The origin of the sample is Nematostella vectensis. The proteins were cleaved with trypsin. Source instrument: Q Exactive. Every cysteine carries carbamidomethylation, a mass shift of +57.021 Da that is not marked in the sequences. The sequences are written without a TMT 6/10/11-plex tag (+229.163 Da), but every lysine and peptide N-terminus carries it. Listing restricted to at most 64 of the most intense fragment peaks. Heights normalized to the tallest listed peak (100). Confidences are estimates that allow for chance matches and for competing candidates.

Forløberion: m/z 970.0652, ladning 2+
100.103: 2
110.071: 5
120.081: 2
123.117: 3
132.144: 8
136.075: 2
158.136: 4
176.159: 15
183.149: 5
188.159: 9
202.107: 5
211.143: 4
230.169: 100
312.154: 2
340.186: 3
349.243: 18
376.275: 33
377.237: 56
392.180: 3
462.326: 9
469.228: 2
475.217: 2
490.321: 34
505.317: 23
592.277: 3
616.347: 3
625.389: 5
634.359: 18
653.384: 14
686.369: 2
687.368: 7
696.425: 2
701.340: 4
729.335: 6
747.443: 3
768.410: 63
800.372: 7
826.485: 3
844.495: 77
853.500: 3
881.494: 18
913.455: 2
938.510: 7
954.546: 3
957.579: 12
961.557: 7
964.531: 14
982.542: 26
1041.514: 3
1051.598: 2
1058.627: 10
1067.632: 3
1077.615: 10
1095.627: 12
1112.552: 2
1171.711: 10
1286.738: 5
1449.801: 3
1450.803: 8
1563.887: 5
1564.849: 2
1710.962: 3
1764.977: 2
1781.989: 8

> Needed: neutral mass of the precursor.
Neutral mass = 2 × (m/z − 1.00728) = 1938.116 Da.

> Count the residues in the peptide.
Length: 12 residues.

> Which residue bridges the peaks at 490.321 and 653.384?
The difference is 163.063, which corresponds to tyrosine (Y), residue mass 163.063.

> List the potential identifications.
FLYDLTLPIEEK
Confidence in the match: 99%

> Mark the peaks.
immonium F = 120.081, immonium Y = 136.075, int. LP-CO = 183.149, int. LP = 211.143, whole tag = 230.169, int. PIE = 340.186, a1+ = 349.243, y1+ = 376.275, b1+ = 377.237, int. LYD = 392.180, a2+ = 462.326, int. PIEE = 469.228, b2+ = 490.321, y2+ = 505.317, y3-H2O+ = 616.347, a3+ = 625.389, y3+ = 634.359, b3+ = 653.384, y4+ = 747.443, b4+ = 768.410, y5-H2O+ = 826.485, y5+ = 844.495, a5+ = 853.500, b5+ = 881.494, a6+ = 954.546, y6+ = 957.579, b6-H2O+ = 964.531, b6+ = 982.542, y7+ = 1058.627, a7+ = 1067.632, b7-H2O+ = 1077.615, b7+ = 1095.627, y8+ = 1171.711, y9+ = 1286.738, y10+ = 1449.801

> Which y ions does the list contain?
y1, y2, y3, y4, y5, y6, y7, y8, y9 and y10.

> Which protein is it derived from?
C-1-tetrahydrofolate synthase, cytoplasmic (NEMVEDRAFT_v1g158170, A7RG51), residues 816 to 827.

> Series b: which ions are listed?
b1, b2, b3, b4, b5, b6 and b7.

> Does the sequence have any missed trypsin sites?
None present.